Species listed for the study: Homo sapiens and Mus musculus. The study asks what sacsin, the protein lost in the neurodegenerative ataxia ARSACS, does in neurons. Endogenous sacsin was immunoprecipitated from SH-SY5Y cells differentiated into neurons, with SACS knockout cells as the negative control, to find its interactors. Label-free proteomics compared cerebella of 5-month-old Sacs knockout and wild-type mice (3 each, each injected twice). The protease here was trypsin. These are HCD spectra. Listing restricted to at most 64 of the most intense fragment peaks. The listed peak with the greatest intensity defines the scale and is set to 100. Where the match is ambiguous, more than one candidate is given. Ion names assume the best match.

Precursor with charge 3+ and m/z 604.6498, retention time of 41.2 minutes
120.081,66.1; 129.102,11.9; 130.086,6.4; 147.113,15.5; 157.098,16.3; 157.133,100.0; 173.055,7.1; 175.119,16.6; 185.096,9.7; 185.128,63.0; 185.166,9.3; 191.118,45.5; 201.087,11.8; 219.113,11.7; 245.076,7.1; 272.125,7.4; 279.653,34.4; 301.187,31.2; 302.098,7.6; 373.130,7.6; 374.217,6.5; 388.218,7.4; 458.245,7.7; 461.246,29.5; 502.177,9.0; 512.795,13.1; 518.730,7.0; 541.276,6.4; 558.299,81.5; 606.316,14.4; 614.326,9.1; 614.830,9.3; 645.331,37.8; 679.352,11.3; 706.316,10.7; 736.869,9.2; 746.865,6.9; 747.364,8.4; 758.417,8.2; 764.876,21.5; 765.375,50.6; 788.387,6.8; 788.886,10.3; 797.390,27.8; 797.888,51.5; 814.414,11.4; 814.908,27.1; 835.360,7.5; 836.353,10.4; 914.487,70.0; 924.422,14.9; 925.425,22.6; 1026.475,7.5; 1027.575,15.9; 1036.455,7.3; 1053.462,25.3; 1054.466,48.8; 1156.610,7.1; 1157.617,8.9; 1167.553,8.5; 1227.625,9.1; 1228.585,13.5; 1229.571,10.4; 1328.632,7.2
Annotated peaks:
147.113,y_1
301.187,y_3
388.218,y_4
914.487,y_8
1027.575,y_9
1156.610,y_10
614.326,y_11++
764.876,y_14++
814.414,y_15++
185.128,b_2
129.102,y_1-H2O
130.086,y_1-NH3
157.133,a_2
272.125,internal VGD
302.098,internal GDE
614.830,y_11++ M+1
1157.617,y_10 M+1
Leading candidate: ALVGDEAELPC[+57.0215]RISPGK, probability 0.99
Mods: carbamidomethylation on C11
Chemical formula: C77H130N22O26S
Monoisotopic mass: 1810.9247 Da
Backbone bonds with an ion: 9 of 16
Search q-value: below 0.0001
Protein's organism: Mus musculus
Order not shown by the fragments: A1-L2, G4-E6, P10-I13, P15-G16
Probably mixed in: AFTGREFDELSPSAQR [z=3] - y_1 175.119, b_2 219.113, y_3 374.217, y_4 461.246, y_5 558.299, y_6 645.331, y_7 758.417, b_8 924.422, b_9 1053.462